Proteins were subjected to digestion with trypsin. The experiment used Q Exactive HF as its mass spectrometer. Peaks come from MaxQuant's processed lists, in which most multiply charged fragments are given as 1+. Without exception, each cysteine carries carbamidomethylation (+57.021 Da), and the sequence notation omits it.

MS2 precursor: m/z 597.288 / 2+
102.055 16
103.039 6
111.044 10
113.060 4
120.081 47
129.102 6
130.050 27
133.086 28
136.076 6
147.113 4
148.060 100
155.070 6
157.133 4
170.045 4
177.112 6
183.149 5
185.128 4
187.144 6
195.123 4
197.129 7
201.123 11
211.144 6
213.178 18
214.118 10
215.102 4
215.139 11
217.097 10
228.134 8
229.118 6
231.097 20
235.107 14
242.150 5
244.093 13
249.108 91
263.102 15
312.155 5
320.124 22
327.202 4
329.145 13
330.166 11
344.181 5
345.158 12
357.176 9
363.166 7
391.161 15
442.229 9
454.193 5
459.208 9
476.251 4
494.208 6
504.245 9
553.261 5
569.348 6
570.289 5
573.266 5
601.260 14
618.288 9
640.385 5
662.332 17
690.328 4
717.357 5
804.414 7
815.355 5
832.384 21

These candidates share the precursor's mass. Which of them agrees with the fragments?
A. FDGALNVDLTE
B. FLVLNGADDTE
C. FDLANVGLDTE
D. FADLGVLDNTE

FDGALNVDLTE, listed as A. Matches among the b and y ions: 10 for A, 2 for B, 4 for C and 4 for D.

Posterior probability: 99%
Explained peaks: 102.055: immonium E; 120.081: immonium F; 130.050: y(1)-H2O; 148.060: y(1); 157.133: int. AL-CO; 185.128: int. AL; 187.144: int. LT-CO; 197.129: int. LT-H2O; 201.123: int. DL-CO; 214.118: int. NV; 215.102: int. VD; 215.139: int. LT; 228.134: int. LN; 229.118: int. DL; 231.097: y(2)-H2O; 235.107: a(2); 242.150: int. GAL; 244.093: int. DGA; 249.108: y(2); 263.102: b(2); 312.155: int. DLT-H2O; 320.124: b(3); 327.202: int. LNV; 329.145: int. NVD; 330.166: int. DLT; 344.181: y(3)-H2O; 357.176: int. DGAL; 363.166: a(4); 391.161: b(4); 442.229: int. LNVD; 459.208: y(4)-H2O; 476.251: a(5); 504.245: b(5); 601.260: b(6)-NH3; 618.288: b(6); 690.328: y(6); 717.357: b(7); 815.355: b(8)-NH3; 832.384: b(8)